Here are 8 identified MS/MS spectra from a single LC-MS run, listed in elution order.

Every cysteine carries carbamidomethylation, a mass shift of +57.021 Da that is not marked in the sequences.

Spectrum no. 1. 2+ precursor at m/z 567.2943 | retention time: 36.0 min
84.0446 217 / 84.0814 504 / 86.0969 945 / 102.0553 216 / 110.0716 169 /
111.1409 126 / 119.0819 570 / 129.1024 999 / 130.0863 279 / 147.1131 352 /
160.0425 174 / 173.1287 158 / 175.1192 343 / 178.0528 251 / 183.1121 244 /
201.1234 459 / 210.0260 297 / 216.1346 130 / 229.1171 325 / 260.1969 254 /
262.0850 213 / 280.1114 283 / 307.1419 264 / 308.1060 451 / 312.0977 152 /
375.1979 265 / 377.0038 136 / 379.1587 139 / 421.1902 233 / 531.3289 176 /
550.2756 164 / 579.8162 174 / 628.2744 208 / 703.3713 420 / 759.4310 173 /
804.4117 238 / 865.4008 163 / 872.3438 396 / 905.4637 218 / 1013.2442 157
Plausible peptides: {"LDTTSQINNK": "99%"}
Elemental formula: C46H80N14O19
Matched intensity: 45%
Bonds covered: 5 of 9
Annotation:
y1-18	129.10
immonium L/I	86.10
immonium K-17	84.08
a2	201.12
y6	703.37
y1	147.11
b2	229.12
y1-17	130.09
y3	375.20
y7	804.41
y8	905.46
immonium Q-17	84.04

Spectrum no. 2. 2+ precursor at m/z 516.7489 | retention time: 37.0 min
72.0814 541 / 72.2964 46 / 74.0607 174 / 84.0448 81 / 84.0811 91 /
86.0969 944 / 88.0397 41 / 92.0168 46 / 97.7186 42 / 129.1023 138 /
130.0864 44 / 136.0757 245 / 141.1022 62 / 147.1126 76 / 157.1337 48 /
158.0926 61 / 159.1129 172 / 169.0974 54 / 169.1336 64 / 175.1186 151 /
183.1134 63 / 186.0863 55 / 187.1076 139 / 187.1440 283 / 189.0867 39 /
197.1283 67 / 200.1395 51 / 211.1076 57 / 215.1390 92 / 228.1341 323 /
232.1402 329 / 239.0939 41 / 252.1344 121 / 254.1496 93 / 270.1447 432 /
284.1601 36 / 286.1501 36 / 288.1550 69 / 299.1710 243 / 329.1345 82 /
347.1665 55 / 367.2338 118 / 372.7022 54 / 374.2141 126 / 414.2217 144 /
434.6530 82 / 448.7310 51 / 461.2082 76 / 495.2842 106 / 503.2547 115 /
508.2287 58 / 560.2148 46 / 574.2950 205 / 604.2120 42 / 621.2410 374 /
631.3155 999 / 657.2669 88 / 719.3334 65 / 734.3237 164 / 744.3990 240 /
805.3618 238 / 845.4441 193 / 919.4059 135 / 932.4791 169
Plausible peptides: {"LNAGCGSPTR": "85%"}
Elemental formula: C40H69N15O15S
Matched intensity: 26%
Bonds covered: 4 of 9
Annotation:
immonium L/I	86.10
b2	228.13
b3	299.17
y8	805.36
immonium T	74.06
y7	734.32
y1	175.12
y9	919.41
y1-17	158.09
b2-17	211.11
a2	200.14
Probably co-isolated: VSTLGAEAQR, 2+, precursor 516.28. Ions: b2 187.11, b3 288.16, y3 374.21, y4 503.25, y5 574.30, y6 631.32, y7 744.40, y8 845.44, y9 932.48

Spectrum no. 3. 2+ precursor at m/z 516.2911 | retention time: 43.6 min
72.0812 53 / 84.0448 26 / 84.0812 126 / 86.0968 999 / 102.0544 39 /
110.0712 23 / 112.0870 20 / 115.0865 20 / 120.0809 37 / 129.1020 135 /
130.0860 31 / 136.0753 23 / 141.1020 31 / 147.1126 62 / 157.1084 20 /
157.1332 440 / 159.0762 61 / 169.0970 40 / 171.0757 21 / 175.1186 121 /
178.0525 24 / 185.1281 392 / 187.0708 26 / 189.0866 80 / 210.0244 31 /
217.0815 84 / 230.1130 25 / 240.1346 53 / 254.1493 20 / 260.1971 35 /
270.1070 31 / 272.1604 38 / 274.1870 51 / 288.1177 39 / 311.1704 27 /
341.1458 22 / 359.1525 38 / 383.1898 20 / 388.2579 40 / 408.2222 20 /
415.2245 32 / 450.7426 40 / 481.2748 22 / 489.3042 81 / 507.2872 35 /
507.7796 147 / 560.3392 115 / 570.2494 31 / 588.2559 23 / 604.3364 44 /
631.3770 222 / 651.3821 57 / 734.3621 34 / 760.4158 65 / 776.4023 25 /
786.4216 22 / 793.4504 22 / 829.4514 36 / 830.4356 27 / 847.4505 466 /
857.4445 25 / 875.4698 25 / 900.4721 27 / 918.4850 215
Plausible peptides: {"IASEAATQLK": "99%"}
Elemental formula: C44H78N12O16
Matched intensity: 79%
Bonds covered: 9 of 9
Annotation:
immonium L/I	86.10
y8	847.45
a2	157.13
b2	185.13
y6	631.38
y9	918.49
parent-17^2+	507.78
y1-18	129.10
immonium K-17	84.08
y5	560.34
int SE	217.08
y4	489.30
int SE-28	189.09
y7	760.42
y1	147.11
int AS	159.08
y3	388.26
y9-18^2+	450.74
immonium E	102.05
int ASE	288.12
b3	272.16
parent-18^2+	507.29
y2	260.20
y8-18^2+	415.22
int ASE-18	270.11
y1-17	130.09
y9-18	900.47
immonium E-18	84.04
int TQ	230.11
b3-18	254.15
b4-18	383.19

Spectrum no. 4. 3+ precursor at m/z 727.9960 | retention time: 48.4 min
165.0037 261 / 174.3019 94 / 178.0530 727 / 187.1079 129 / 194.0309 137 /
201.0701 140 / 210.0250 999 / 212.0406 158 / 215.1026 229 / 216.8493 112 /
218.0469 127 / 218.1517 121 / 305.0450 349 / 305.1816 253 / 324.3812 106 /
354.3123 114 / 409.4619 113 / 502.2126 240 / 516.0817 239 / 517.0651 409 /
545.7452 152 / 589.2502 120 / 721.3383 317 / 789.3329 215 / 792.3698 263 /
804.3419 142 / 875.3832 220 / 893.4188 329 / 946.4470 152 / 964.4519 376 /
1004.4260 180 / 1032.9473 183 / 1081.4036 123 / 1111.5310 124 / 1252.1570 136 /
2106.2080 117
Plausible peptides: {"VDDGKSSDAQSQATASEAESKA": "99%"}
Elemental formula: C85H140N26O41
Matched intensity: 38%
Bonds covered: 11 of 21
Annotation:
y10	964.45
y9	893.42
y7	721.34
y8	792.37
y3	305.18
b10^2+	502.21
b2	215.10
b9	875.38
y21-18^2+	1032.95
b11^2+	545.75
y10-18	946.45
b8	804.34
a2	187.11
y2	218.15

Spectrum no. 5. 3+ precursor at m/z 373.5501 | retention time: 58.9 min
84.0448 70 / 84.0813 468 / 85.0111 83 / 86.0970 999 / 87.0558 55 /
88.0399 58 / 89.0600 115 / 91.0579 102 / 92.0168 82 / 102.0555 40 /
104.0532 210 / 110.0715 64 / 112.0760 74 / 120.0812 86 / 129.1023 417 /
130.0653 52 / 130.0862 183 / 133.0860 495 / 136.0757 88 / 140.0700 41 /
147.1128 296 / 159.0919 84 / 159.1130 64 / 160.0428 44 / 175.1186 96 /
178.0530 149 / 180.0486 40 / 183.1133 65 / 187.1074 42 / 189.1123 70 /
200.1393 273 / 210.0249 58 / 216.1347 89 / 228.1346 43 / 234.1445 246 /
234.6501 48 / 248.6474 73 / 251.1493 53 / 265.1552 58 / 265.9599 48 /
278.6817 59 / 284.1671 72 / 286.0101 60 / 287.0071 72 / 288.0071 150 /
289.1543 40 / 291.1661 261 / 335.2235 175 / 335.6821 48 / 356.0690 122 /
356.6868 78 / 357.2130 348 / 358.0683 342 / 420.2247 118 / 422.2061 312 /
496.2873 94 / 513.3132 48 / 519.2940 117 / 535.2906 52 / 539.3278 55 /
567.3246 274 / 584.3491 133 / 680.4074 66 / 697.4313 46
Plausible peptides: {"KRVEAIMGSK": "99%"}
Elemental formula: C47H87N15O14S
Matched intensity: 50%
Bonds covered: 6 of 9
Annotation:
immonium L/I	86.10
immonium K-17	84.08
y1-18	129.10
y4	422.21
y1	147.11
b5-17	567.32
y3	291.17
y2	234.14
immonium M	104.05
y1-17	130.09
b5	584.35
b4-17	496.29
y2-18	216.13
b4-17^2+	248.65
b5-17^2+	284.17
immonium E-18	84.04
b6-17	680.41
y5	535.29
b4	513.31
b6	697.43
immonium E	102.06

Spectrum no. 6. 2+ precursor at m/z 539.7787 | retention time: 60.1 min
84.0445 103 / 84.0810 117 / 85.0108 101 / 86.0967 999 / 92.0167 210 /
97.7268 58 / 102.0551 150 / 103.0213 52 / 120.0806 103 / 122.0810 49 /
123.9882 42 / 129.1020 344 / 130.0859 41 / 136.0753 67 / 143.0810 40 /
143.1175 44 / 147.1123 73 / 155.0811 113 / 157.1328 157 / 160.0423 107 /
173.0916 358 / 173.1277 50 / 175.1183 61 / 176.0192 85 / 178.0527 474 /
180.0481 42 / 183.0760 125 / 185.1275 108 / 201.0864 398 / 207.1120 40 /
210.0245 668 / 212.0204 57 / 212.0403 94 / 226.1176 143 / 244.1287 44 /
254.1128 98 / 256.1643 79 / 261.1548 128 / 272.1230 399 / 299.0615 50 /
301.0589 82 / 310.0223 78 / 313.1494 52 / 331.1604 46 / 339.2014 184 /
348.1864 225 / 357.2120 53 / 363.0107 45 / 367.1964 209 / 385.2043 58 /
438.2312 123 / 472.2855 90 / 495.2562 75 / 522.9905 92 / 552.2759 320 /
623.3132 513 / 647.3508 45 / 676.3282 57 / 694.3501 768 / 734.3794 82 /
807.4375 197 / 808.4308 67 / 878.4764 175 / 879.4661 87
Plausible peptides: {"EAALAAGFSNK": "99%"}
Elemental formula: C47H75N13O16
Matched intensity: 65%
Bonds covered: 9 of 10
Annotation:
immonium L/I	86.10
y7	694.35
y6	623.31
b3	272.12
b2	201.09
a2	173.09
y1-18	129.10
y5	552.28
y3	348.19
b4-18	367.20
y8	807.44
y9	878.48
int AL-28	157.13
a1	102.06
y2	261.15
b2-18	183.08
b5-18	438.23
immonium K-17	84.08
int AL	185.13
immonium E-18	84.04
immonium F	120.08
b3-18	254.11
int AAL	256.16
y4	495.26
y1	147.11
b4	385.20
a4	357.21
y3-17	331.16
a3	244.13
y1-17	130.09
int AA	143.08

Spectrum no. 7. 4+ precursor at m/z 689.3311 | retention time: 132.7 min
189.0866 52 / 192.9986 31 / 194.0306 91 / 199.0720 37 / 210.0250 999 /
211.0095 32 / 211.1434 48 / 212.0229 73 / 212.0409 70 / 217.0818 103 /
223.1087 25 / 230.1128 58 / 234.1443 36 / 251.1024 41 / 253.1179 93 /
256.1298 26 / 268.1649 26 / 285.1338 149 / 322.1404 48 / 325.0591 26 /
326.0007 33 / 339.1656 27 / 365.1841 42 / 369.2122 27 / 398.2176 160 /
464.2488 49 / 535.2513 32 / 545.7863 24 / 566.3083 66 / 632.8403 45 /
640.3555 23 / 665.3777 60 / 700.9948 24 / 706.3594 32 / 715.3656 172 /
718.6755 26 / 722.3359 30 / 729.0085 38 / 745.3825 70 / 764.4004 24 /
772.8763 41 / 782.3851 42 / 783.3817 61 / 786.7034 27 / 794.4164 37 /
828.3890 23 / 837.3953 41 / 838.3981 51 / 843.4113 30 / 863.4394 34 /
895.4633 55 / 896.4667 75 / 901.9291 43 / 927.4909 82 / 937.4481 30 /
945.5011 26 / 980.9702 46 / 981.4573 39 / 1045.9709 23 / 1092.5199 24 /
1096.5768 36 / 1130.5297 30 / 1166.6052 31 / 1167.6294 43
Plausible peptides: {"FHIPAVESAEEDPVDKFHQNVMSK": "90%"}
Elemental formula: C122H184N32O39S
Matched intensity: 27%
Bonds covered: 16 of 23
Annotation:
y12^2+	715.37
b3	398.22
b2	285.13
b5	566.31
b6	665.38
y4	464.25
y15^2+	901.93
y3	365.18
y13^2+	772.88
y14^2+	837.40
b7	794.42
y2	234.14
b8-18	863.44
y6	706.36
y7	843.41
y20^2+	1130.53
y16^2+	937.45
int PAV	268.16
y14-18^2+	828.39

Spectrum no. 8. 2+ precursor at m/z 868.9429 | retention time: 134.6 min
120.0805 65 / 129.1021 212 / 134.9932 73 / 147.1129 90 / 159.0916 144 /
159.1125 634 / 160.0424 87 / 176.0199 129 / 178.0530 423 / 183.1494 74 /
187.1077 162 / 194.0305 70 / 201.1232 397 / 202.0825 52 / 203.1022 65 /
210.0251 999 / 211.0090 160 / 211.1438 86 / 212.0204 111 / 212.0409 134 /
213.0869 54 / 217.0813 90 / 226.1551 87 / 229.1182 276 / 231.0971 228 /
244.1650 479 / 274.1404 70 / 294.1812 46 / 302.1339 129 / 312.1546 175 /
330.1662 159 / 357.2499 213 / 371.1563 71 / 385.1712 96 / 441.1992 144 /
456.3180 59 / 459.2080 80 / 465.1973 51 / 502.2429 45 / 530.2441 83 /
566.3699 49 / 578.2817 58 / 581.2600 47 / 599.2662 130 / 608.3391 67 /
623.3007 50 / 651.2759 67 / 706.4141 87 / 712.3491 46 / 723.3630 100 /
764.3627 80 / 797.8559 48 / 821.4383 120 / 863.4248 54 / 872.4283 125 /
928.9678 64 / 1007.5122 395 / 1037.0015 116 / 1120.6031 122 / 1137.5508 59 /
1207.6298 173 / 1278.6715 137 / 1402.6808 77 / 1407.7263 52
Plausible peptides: {"DITEASIWDSYVLPK": "99%"}
Elemental formula: C80H121N17O26
Matched intensity: 44%
Bonds covered: 12 of 14
Annotation:
y2	244.17
a2	201.12
y8	1007.51
b2	229.12
y3	357.25
y1-18	129.10
b3-18	312.15
y10	1207.63
b3	330.17
b4-18	441.20
immonium W	159.09
y11	1278.67
b6-18	599.27
int TEA	302.13
y9	1120.60
y7	821.44
y1	147.11
y6	706.41
y2-18	226.16
b5	530.24
b4	459.21
y4	456.32
y12	1407.73
int DSYV	465.20
b7-18	712.35

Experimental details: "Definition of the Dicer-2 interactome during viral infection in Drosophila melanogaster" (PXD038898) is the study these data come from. The specimen is from Drosophila melanogaster. The study maps in vivo protein partners of Dicer-2 in adult fruit flies by anti-GFP immunoprecipitation and mass spectrometry. Dicer-2 null flies complemented with wild-type, helicase-mutant or RNase III-mutant GFP::Dicer-2 were compared with control lines (wild-type and GFP-expressing) after mock (TRIS) or Drosophila C virus injection, in triplicate. Whole flies lysed, anti-GFP immunoprecipitation (uMACS), methanol/ammonium acetate precipitation, reduction-alkylation, trypsin digestion; nanoLC C18 reversed-phase, Q Exactive Plus, positive mode DDA, HCD; spectral counting. The sample: material: whole adult flies; extract: anti-GFP immunoprecipitate. Proteins were cut into peptides with trypsin.